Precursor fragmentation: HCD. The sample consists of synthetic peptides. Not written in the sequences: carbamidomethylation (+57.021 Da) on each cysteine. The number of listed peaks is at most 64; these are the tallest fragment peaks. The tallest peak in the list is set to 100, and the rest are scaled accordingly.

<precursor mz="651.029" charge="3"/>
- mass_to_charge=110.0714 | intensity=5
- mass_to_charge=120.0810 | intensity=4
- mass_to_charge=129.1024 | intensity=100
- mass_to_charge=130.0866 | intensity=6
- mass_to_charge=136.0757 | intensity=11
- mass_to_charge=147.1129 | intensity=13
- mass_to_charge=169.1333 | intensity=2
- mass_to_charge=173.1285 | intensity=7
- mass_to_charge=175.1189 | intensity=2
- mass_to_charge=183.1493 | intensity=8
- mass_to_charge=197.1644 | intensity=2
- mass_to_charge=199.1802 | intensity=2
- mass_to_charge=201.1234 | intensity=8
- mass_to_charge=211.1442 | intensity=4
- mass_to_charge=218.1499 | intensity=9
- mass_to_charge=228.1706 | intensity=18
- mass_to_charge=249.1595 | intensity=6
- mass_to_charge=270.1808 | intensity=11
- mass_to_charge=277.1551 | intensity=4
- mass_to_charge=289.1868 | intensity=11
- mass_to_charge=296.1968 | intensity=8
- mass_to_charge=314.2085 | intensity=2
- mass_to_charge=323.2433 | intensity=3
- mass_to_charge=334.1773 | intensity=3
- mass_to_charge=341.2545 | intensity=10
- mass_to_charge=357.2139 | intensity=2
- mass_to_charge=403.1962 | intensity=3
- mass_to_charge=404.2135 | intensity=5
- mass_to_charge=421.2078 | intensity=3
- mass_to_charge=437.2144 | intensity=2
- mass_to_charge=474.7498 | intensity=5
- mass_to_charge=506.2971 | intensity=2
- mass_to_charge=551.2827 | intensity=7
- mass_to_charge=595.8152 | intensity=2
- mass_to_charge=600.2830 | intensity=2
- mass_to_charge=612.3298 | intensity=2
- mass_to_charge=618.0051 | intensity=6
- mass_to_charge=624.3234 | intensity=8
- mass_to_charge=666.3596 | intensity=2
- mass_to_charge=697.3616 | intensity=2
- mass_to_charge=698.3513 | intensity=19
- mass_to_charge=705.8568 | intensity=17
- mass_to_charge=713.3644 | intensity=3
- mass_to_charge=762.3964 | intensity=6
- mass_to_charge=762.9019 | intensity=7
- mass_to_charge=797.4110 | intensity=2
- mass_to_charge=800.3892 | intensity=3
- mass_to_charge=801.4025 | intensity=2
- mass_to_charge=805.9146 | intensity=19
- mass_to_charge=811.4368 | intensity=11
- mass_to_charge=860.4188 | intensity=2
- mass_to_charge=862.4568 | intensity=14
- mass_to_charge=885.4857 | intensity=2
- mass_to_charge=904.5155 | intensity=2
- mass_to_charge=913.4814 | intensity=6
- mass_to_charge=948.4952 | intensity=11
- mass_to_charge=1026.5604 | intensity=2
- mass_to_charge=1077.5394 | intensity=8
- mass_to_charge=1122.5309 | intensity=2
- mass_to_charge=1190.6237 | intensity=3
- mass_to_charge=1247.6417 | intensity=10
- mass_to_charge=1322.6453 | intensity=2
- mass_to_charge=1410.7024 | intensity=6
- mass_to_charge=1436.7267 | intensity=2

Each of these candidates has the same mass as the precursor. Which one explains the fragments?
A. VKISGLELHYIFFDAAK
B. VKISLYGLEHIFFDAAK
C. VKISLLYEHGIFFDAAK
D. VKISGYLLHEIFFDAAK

B. Ion types: b and y; matched: 12 for A, 21 for B, 14 for C and 16 for D.

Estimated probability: 99%
Ion assignments: 147.1129: y1 +K, 218.1499: y2 +A, 289.1868: y3 +A, 404.2135: y4 +D, 551.2827: y5 +F, 698.3513: y6 +F, 811.4368: y7 +I, 948.4952: y8 +H, 474.7498: y8^2+, 1077.5394: y9 +E, 1190.6237: y10 +L, 595.8152: y10^2+, 1247.6417: y11 +G, 624.3234: y11^2+, 1410.7024: y12 +Y, 705.8568: y12^2+, 762.3964: y13^2+ +L, 805.9146: y14^2+ +S, 862.4568: y15^2+ +I, 618.0051: y16^3+ +K, 228.1706: b2 +VK, 341.2545: b3 +I, 129.1024: y1-H2O, 130.0866: y1-NH3, 201.1234: y2-NH3, 211.1442: b2-NH3, 323.2433: b3-H2O, 249.1595: internal LY-CO, 277.1551: internal LY, 296.1968: internal ISL-H2O, 314.2085: internal ISL, 334.1773: internal LYG, 421.2078: internal SLYG, 437.2144: internal GLEH, 110.0714: H immonium, 120.0810: F immonium, 136.0757: Y immonium, 762.9019: y13^2+ isotope